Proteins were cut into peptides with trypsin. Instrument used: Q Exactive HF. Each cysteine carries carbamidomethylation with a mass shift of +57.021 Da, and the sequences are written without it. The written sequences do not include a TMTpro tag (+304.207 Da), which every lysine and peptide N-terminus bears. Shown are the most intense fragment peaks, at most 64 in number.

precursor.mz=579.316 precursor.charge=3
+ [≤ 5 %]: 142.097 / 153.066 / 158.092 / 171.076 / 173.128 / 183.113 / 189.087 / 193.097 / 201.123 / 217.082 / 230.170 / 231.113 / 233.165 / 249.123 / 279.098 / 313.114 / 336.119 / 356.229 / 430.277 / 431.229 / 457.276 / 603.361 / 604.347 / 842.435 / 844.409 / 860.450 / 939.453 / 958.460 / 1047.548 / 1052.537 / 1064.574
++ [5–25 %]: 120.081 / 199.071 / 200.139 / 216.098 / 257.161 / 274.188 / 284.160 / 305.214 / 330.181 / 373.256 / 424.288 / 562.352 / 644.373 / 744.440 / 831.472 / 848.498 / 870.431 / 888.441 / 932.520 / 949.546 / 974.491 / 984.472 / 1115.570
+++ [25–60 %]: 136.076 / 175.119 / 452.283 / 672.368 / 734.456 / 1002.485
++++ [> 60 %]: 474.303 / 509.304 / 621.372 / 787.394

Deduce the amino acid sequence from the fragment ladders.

For precursor m/z 579.316 and charge 3+: neutral mass 1734.926 Da.

y ladder, starting at 19.018 for water plus a proton, read from the C-terminus:
y1 175.119: +156.101 = R
y2 274.188: +99.069 = V
y3 373.256: +99.068 = V
y4 474.303: +101.047 = T
y5 621.372: +147.069 = F
y6 734.456: +113.084 = L/I
y7 848.498: +114.042 = N
y8 949.546: +101.048 = T
y9 1064.574: +115.028 = D
What is left from the last y ion to MH+: 671.36 = residues left unassigned

Start at 1.007 (a proton) and follow the b series from the N-terminus:
b1 452.283: +451.276 = F with the terminal +304.21
b2 509.304: +57.021 = G
b3 672.368: +163.064 = Y
b4 787.394: +115.026 = D
b5 888.441: +101.047 = T
b6 1002.485: +114.044 = N
b7 1115.570: +113.085 = L/I

The peptide comes out as FGYDTNLFTVVR, calculated mass 1734.927 Da. Note that the steps do not separate L from I.

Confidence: very strong, 99%
What each peak is: 120.081 immonium F | 136.076 immonium Y | 158.092 y1-NH3 | 173.128 internal TV-CO | 175.119 y1 | 183.113 internal TV-H2O | 189.087 internal DT-CO | 199.071 internal DT-H2O | 201.123 internal TV | 216.098 internal TN | 217.082 internal DT | 231.113 internal FT-H2O | 249.123 internal FT | 257.161 y2-NH3 | 274.188 y2 | 279.098 internal YD | 305.214 intact tag | 336.119 internal GYD | 356.229 y3-NH3 | 373.256 y3 | 424.288 a1 | 452.283 b1 | 457.276 y4-NH3 | 474.303 y4 | 509.304 b2 | 603.361 y5-H2O | 604.347 y5-NH3 | 621.372 y5 | 644.373 a3 | 672.368 b3 | 734.456 y6 | 787.394 b4 | 831.472 y7-NH3 | 848.498 y7 | 860.450 a5 | 870.431 b5-H2O | 888.441 b5 | 932.520 y8-NH3 | 949.546 y8 | 974.491 a6 | 984.472 b6-H2O | 1002.485 b6 | 1047.548 y9-NH3 | 1064.574 y9 | 1115.570 b7